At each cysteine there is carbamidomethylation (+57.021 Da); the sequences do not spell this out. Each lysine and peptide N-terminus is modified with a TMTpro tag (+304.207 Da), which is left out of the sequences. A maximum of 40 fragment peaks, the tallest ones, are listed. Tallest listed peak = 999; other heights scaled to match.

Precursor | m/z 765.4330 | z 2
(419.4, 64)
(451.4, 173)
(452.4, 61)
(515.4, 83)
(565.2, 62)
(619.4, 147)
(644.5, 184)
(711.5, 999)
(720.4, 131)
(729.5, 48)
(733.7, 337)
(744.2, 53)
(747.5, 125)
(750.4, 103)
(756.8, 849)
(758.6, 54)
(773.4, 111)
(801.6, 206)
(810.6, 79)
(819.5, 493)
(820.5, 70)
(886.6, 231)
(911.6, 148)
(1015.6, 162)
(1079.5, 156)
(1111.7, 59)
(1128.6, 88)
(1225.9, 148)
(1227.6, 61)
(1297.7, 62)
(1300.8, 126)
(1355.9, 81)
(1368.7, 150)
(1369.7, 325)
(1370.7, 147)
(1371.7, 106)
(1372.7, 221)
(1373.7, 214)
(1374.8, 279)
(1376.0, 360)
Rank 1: PIEELQNVQR
Reliability: near certain
PTMs: only the fixed ones; Elemental formula: C60[13C]7H113N17[15N]2O21; Calculated mass: 1528.8534 Da; Error: -1.3 ppm; Intensity explained: 24%; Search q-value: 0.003; From protein: Normal mucosa of esophagus-specific gene 1 protein (NMES1, Q9C002); Residues: 71-80; Neutral mass: 1528.851 Da; Order not shown by the fragments: P1-I2, L5-V8
Peak assignments: 1015.6 (y8) | 515.4 (b2) | 773.4 (b4) | 1227.6 (b8) | 1355.9 (b9) | 644.5 (y5 or b3) | 886.6 (y7 or b5) | 1128.6 (y9 or b7) | 756.8 (precursor-H2O^2)

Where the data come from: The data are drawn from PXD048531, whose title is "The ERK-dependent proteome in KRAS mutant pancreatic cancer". The material is from Homo sapiens. The study maps ERK-dependent protein and phosphosite changes in KRAS mutant pancreatic cancer cell lines treated with the selective ERK1/2 inhibitor SCH772984 or DMSO for 1 and 24 h. Each cell line forms one TMTpro 16-plex set (quadruplicates per condition and time), fractionated by high-pH reversed phase and analysed for global proteome and Fe-NTA/TiO2-enriched phosphoproteome. The proteins underwent trypsin digestion. The fragmentation method was CID, and the measurements were made on Orbitrap Fusion Lumos. Fragments were measured at unit resolution, so match them within 0.5 m/z.